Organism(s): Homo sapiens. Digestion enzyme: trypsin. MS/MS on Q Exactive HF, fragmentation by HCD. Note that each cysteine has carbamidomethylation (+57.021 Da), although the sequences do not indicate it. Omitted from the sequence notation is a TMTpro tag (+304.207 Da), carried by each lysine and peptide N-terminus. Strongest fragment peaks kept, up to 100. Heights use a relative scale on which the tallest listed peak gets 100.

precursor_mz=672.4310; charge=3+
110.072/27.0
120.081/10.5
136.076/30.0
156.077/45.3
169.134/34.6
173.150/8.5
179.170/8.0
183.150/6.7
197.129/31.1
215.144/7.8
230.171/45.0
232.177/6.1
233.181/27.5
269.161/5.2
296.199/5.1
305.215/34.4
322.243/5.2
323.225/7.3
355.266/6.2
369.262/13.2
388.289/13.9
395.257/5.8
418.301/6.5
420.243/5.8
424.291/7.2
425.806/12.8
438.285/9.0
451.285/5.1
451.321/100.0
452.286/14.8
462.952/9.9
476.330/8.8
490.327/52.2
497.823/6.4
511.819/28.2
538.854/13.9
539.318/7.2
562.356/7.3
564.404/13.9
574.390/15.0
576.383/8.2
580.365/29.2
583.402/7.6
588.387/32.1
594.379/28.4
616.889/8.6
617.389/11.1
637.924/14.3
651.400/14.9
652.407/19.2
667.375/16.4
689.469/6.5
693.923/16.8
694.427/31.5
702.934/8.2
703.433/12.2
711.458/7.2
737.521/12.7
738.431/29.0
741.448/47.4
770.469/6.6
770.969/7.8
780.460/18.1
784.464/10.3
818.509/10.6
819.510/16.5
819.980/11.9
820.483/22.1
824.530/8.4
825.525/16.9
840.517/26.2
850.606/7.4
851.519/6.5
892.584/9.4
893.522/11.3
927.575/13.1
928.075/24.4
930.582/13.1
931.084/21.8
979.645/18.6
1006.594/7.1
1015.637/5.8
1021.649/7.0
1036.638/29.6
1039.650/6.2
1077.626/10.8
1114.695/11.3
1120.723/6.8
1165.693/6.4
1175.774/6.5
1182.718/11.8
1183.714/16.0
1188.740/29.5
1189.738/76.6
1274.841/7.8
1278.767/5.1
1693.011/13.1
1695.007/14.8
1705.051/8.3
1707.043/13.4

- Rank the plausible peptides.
  KLEPVVFE[Methyl]K
Assignment confidence: fairly high
Other contenders: nothing close

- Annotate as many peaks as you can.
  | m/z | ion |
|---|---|
| 451.321 | y1 |
| 594.379 | y2 |
| 741.448 | y3 |
| 840.517 | y4 |
| 1036.638 | y6 |
| 1165.693 | y7 |
| 1278.767 | y8 |
| 737.521 | b1 |
| 369.262 | b1²⁺ |
| 850.606 | b2 |
| 425.806 | b2²⁺ |
| 979.645 | b3 |
| 490.327 | b3²⁺ |
| 538.854 | b4²⁺ |
| 1175.774 | b5 |
| 588.387 | b5²⁺ |
| 1274.841 | b6 |
| 637.924 | b6²⁺ |
| 711.458 | b7²⁺ |
| 702.934 | b7-NH3²⁺ |
| 296.199 | int. PVV |
| 120.081 | immonium F |
| 305.215 | cleaved tag |
| 703.433 | b7-NH3²⁺ 13C |

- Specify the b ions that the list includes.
  b1, b2, b3, b4, b5, b6 and b7.

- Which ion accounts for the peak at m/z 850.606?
  m/z 850.606 corresponds to b2, i.e. the first 2 residues (KL), charge 1+.